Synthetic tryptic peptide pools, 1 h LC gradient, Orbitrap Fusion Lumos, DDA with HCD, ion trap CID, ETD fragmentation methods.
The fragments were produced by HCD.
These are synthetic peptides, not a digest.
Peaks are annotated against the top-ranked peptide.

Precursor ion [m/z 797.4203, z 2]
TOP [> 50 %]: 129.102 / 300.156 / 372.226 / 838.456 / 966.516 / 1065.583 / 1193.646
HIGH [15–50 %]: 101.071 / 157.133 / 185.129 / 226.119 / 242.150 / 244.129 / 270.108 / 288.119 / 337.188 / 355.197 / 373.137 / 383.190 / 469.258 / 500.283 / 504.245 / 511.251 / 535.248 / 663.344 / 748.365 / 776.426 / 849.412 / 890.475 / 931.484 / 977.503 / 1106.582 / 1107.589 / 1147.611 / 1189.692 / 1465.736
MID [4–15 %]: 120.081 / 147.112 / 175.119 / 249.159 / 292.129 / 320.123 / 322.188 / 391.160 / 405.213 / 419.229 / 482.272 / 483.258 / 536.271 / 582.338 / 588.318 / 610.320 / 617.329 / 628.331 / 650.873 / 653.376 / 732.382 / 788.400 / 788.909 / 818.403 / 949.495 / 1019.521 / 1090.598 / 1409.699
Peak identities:
147.112  y1 +K
244.129  y2 +D[Dehydrated]
372.226  y3 +K
500.283  y4 +Q
663.344  y5 +Y
776.426  y6 +L
890.475  y7 +N
977.503  y8 +S
1090.598  y9 +L
1147.611  y10 +G
1409.699  y12 +DF
185.129  b2 +IA
300.156  b3 +D
504.245  b5 +FG
617.329  b6 +L
818.403  b8 +SN
931.484  b9 +L
129.102  y1-H2O
226.119  y2-H2O
355.197  y3-NH3
482.272  y4-H2O
483.258  y4-NH3
157.133  a2
788.909  p-NH3^2
320.123  internal DFG
391.160  internal ADFG
405.213  internal LYQ
101.071  imm. Q
120.081  imm. F
Call: IADFGLSNLYQKD[Dehydrated]K
Estimated confidence: high
Elemental formula: C73H112N18O22; Error: +3.9 ppm; Precursor neutral mass: 1592.826 Da; Order not shown by the fragments: I1-A2